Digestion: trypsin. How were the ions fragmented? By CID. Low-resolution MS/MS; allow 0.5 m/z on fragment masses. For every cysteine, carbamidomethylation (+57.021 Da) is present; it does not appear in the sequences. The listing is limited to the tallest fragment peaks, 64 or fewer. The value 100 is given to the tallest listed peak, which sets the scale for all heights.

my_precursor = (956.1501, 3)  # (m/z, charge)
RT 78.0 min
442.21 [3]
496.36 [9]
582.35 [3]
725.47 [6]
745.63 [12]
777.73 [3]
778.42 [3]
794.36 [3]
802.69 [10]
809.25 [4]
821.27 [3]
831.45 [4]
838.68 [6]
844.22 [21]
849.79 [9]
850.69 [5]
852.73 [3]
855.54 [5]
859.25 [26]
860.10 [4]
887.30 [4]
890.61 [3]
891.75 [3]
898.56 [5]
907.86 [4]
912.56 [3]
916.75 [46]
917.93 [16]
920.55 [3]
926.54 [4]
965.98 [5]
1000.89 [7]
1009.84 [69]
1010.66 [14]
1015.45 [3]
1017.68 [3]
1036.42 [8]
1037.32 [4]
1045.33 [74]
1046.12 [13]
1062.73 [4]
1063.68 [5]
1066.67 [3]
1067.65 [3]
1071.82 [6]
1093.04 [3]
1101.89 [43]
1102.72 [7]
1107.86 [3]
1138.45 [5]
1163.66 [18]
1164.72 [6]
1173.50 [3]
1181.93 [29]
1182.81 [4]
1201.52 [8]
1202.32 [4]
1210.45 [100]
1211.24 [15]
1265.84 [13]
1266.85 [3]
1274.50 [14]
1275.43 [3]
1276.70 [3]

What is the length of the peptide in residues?
It contains 26 residues.

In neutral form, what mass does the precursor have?
It comes to 2865.428 Da, via (m/z − 1.00728) × 3.

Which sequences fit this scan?
  DGFQGCLASVDLNGRLPDLINDALHR, firm

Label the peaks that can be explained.
496.36	y_4
725.47	y_6
745.63	y_13 2+
778.42	b_7
802.69	y_14 2+
831.45	b_8-H2O
859.25	y_15 2+
916.75	y_16 2+
1009.84	y_18 2+
1045.33	y_19 2+
1066.67	y_9
1071.82	b_20 2+
1101.89	y_20 2+
1163.66	y_10
1164.72	y_10 isotope
1181.93	y_21 2+
1210.45	y_22 2+
1274.50	y_23 2+
1276.70	y_11

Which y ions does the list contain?
y4, y6, y9, y10, y11, y13, y14, y15, y16, y18, y19, y20, y21, y22 and y23.

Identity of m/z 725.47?
It is y_6 at m/z 725.47: the last 6 residues (NDALHR), charge 1+.

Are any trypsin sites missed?
missed=1; after R15.